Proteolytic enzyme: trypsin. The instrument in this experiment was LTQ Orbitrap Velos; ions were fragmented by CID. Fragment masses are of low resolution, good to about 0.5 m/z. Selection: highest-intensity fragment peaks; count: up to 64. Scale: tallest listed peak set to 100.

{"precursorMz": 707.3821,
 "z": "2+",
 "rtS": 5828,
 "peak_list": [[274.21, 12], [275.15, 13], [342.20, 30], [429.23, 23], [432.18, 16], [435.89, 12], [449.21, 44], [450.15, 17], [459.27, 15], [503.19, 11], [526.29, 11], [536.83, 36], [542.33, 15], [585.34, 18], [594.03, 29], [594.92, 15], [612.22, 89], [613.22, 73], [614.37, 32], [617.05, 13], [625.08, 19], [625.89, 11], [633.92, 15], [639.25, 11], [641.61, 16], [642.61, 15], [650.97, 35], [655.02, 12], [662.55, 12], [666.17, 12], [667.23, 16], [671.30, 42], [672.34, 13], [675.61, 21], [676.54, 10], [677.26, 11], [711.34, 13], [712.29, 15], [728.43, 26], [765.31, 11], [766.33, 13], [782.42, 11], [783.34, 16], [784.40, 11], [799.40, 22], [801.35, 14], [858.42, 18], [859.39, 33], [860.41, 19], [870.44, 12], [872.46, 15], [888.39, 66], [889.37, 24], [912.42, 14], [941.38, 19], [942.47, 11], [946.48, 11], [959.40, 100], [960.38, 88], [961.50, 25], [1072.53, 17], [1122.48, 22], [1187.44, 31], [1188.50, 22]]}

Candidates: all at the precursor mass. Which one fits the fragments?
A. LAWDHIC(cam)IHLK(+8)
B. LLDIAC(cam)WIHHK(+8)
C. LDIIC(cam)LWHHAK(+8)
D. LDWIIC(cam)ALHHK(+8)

B fits best.

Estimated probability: 0.99
Ions assigned: y3 429.23, y4 542.33, y5 728.43, y6 888.39, y7 959.40, y8 1072.53, y8²⁺ 536.83, y9 1187.44, y10²⁺ 650.97, b3 342.20, b5 526.29, b7 872.46, b9 1122.48, y2-H2O 274.21, y2-NH3 275.15, y5-NH3 711.34, y6+i 889.37, y9+i 1188.50